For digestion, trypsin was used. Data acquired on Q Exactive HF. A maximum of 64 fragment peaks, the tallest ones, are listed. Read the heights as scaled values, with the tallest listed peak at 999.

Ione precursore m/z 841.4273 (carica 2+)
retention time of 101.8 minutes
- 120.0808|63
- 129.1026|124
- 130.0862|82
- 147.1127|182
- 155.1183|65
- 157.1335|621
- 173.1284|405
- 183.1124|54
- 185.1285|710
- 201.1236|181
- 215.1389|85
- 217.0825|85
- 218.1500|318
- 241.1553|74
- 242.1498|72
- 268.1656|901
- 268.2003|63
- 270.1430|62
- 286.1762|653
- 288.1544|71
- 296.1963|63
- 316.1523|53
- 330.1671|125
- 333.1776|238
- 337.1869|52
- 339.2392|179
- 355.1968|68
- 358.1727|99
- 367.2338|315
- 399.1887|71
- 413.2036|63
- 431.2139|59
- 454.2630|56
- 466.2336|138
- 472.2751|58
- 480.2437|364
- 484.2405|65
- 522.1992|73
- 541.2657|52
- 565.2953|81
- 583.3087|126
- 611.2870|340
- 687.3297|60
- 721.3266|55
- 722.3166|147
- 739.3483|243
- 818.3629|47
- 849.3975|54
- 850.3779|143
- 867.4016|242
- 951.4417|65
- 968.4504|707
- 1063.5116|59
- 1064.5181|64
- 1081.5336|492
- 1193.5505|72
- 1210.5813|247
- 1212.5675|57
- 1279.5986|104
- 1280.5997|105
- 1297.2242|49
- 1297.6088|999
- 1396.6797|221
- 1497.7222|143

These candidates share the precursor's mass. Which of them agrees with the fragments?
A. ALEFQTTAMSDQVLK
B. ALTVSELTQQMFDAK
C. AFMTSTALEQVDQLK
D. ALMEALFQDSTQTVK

B, that is, ALTVSELTQQMFDAK. Matched b and y ions per candidate: 3 for A, 17 for B, 1 for C and 3 for D.

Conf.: 99%
Fragment ions:
120.0808 → imm F
129.1026 → y_1-H2O
130.0862 → y_1-NH3
147.1127 → y_1
157.1335 → a_2
185.1285 → b_2
201.1236 → y_2-NH3
215.1389 → internal-LT
217.0825 → internal-SE
218.1500 → y_2
268.1656 → b_3-H2O
270.1430 → internal-TVS-H2O
286.1762 → b_3
288.1544 → internal-TVS
316.1523 → y_3-NH3
330.1671 → internal-SEL
333.1776 → y_3
358.1727 → internal-TQQ
367.2338 → b_4-H2O
431.2139 → internal-SELT
454.2630 → b_5-H2O
472.2751 → b_5
480.2437 → y_4
522.1992 → internal-QMFD
541.2657 → y_9²⁺
583.3087 → b_6-H2O
611.2870 → y_5
721.3266 → y_6-H2O
722.3166 → y_6-NH3
739.3483 → y_6
849.3975 → y_7-H2O
850.3779 → y_7-NH3
867.4016 → y_7
968.4504 → y_8
1064.5181 → y_9-NH3
1081.5336 → y_9
1193.5505 → y_10-NH3
1210.5813 → y_10
1279.5986 → y_11-H2O
1280.5997 → y_11-H2O+i
1297.6088 → y_11
1396.6797 → y_12
1497.7222 → y_13